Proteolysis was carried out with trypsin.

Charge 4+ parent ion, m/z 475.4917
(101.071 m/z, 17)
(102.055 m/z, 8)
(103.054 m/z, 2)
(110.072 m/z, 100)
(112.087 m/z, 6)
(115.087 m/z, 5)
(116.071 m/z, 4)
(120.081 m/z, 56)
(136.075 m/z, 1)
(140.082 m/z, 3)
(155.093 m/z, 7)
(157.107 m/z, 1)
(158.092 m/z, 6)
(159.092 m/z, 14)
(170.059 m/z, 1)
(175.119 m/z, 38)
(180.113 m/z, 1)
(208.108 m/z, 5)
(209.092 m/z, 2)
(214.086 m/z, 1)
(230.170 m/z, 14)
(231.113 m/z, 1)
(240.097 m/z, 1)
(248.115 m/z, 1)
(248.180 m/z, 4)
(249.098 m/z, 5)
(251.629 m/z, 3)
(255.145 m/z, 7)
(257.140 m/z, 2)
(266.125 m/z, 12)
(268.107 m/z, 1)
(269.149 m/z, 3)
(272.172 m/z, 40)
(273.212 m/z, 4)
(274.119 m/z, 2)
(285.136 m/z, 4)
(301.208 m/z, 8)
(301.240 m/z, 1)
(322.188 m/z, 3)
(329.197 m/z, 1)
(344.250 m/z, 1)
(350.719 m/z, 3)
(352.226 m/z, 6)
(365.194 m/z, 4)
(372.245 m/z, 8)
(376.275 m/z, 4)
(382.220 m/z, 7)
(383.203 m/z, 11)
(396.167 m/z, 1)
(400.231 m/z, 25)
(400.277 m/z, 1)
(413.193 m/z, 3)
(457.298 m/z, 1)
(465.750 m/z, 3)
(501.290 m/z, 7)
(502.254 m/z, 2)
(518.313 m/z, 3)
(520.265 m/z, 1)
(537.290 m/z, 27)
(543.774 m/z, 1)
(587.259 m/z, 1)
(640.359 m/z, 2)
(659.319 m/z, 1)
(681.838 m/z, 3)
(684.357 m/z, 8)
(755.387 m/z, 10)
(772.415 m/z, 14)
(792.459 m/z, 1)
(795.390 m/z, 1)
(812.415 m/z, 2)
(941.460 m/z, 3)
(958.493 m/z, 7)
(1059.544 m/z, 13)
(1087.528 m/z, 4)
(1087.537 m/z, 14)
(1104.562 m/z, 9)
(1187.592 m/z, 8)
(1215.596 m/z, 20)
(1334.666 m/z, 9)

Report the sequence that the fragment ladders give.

The precursor has m/z 475.4917 and charge 4+, which gives a neutral mass of 1897.938 Da.

y series (read from the C-terminus; start 19.018, water plus a proton):
y1 175.119: +156.101 = R
y2 272.172: +97.053 = P
y3 400.231: +128.059 = Q
y4 537.290: +137.059 = H
y5 684.357: +147.067 = F
y6 812.415: +128.058 = Q
y7 941.460: +129.045 = E
Step from the final y ion to the whole peptide (MH+): 957.48 = an unread stretch

b series from the N-terminal end, starting value H+ (1.007):
b1 301.208: +300.201 = A with the terminal +229.16
b2 372.245: +71.037 = A
b3 501.290: +129.045 = E
b5 772.415: +271.125 = a gap, perhaps D + R
b6 958.493: +186.078 = W
b7 1087.537: +129.044 = E
b8 1215.596: +128.059 = Q

Putting the steps together: [+229.1629]-AAE[271.125]WEQFHQPR. This is not a full sequence.

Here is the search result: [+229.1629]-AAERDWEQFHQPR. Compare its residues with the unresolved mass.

Gap 271.125 -> RD (271.128)
Its calculated mass is 1897.939 Da, and the precursor gives 1897.938.

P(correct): 0.99
Identified fragments:
mz,ion
110.072,imm H
120.081,imm F
272.172,y2
175.119,y1
537.290,y4
400.231,y3
1215.596,b8
101.071,imm Q
230.170,cleaved tag
1087.537,b7
159.092,imm W
772.415,b5
1059.544,a7
266.125,int HQ
383.203,y3-NH3
755.387,b5-NH3
684.357,y5
102.055,imm E
372.245,b2
301.208,b1
958.493,b6
382.220,y3-H2O
255.145,y2-NH3
501.290,b3
158.092,y1-NH3
112.087,imm R-NH3
285.136,int FH
273.212,a1
941.460,y7
413.193,int QFH
269.149,y4++
681.838,b9++
812.415,y6
257.140,int FH-CO
640.359,b4-NH3
329.197,b4++
520.265,y4-NH3
344.250,a2
795.390,y6-NH3
157.107,y1-H2O
587.259,int ERDW